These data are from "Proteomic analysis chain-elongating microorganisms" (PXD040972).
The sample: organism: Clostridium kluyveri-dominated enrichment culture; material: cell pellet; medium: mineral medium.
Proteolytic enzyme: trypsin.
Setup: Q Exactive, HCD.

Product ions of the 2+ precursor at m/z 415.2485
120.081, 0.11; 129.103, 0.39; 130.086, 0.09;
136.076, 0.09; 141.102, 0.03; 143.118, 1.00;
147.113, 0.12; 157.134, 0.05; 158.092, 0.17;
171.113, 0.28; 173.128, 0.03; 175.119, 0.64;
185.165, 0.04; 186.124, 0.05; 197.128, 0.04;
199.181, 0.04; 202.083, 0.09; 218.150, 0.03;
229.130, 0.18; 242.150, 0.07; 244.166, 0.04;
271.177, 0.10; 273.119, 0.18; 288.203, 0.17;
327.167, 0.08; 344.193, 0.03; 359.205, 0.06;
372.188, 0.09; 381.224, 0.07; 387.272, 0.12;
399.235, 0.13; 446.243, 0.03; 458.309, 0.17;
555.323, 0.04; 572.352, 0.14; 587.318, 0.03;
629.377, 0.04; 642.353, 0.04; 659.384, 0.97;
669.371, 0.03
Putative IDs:
1. AVSNAVIR	0.99
Modifications: none
Molecular formula: C35H64N12O11
Calculated mass: 828.4818 Da
Share of listed intensity explained: 69%
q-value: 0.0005
Peaks accounted for: 143.12 a2; 158.09 y1-NH3; 171.11 b2; 175.12 y1; 202.08 internal-SN; 271.18 y2-NH3; 273.12 internal-SNA; 288.20 y2; 344.19 a4; 372.19 b4; 387.27 y3; 458.31 y4; 555.32 y5-NH3; 572.35 y5; 642.35 y6-NH3; 659.38 y6